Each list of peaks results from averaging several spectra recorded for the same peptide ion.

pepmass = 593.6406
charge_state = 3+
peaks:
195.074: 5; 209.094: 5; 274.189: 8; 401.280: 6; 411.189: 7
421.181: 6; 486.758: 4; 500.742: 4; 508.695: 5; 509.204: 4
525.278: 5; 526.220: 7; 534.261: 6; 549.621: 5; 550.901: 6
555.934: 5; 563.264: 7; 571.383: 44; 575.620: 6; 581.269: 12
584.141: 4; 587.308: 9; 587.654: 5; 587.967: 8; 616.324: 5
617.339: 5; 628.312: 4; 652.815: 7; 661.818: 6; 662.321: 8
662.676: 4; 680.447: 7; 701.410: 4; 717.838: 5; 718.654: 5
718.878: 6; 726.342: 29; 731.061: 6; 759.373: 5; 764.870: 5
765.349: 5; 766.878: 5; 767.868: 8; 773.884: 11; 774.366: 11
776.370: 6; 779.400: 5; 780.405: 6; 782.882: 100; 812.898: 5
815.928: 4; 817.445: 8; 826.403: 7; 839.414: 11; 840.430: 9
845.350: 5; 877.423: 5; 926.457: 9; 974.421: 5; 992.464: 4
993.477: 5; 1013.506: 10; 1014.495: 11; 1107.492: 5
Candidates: {"TLLETAHSFYLNDVR": 0.99}
PTMs: none; Formula: C80H123N21O25; Calculated mass: 1777.8999 Da; Share of listed intensity explained: 46%; Bond coverage: 9 of 14; Order not shown by the fragments: T5-H7, L11-D13, V14-R15
Peak labels: 782.88 -> y13²⁺, 726.34 -> y12²⁺, 839.41 -> y14²⁺, 773.88 -> y13-H2O²⁺, 1014.50 -> y8 isotope, 774.37 -> y13-NH3²⁺, 1013.51 -> y8, 926.46 -> y7, 587.97 -> p-NH3³⁺, 274.19 -> y2, 662.32 -> y11²⁺ isotope, 652.82 -> y11-H2O²⁺, 661.82 -> y11²⁺, 616.32 -> y5, 779.40 -> y6, 717.84 -> y12-NH3²⁺, 587.65 -> p-H2O³⁺, 500.74 -> b9²⁺

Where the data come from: The sample is from Zea mays. Dissociation method: CID.